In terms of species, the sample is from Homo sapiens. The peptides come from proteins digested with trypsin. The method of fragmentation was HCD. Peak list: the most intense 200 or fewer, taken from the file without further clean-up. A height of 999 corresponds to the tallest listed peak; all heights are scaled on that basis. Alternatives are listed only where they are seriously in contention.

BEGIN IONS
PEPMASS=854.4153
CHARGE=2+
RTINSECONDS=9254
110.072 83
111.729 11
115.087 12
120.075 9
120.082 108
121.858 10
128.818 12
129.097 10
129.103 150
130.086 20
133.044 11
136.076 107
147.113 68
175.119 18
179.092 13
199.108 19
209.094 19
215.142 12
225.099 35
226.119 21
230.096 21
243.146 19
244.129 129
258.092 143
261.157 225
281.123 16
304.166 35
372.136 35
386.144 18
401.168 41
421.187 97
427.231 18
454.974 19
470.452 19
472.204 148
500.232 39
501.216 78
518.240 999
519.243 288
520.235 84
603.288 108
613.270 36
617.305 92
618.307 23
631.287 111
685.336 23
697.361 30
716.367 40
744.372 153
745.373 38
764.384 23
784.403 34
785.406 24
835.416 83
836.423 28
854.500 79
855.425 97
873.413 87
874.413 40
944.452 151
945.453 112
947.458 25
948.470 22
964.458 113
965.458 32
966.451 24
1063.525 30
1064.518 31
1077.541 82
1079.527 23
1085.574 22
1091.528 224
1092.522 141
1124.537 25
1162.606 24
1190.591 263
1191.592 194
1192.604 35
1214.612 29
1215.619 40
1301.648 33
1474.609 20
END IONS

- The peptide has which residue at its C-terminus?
  K (lysine).

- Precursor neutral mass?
  A neutral mass of 1706.816 Da follows from (m/z − 1.00728) × 2.

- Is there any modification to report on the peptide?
  Yes, this peptide carries carbamidomethylation on C13.

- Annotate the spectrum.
  y1 +K 147.113 | y2 +N 261.157 | y3 +C(cam) 421.187 | y4 +P 518.240 | y5 +V 617.305 | y6 +F 764.384 | y7 +A 835.416 | y8 +E 964.458 | y9 +L 1077.541 | y10 +H 1214.612 | y11 +S 1301.648 | b3 +SGV 244.129 | b6 +YSH 631.287 | b7 +L 744.372 | b8 +E 873.413 | b9 +A 944.452 | b10 +F 1091.528 | b11 +V 1190.591 | y1-H2O 129.103 | y1-NH3 130.086 | y2-H2O 243.146 | y4-H2O 500.232 | y4-NH3 501.216 | b3-H2O 226.119 | b6-H2O 613.270 | a6 603.288 | a10 1063.525 | int. SH 225.099 | int. PC(cam)-CO 230.096 | int. PC(cam) 258.092 | int. PC(cam)N 372.136 | Imm-H 110.072 | Imm-F 120.082 | Imm-C(cam) 133.044 | Imm-Y 136.076 | y4 13C 519.243 | y5 13C 618.307 | b7 13C 745.373 | y7 13C 836.423 | b8 13C 874.413 | b9 13C 945.453 | y8 13C 965.458 | b10 13C 1092.522 | b11 13C 1191.592 | b11 13C2 1192.604 | y10 13C 1215.619

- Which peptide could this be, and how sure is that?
  SGVYSHLEAFVPC(cam)NK 99%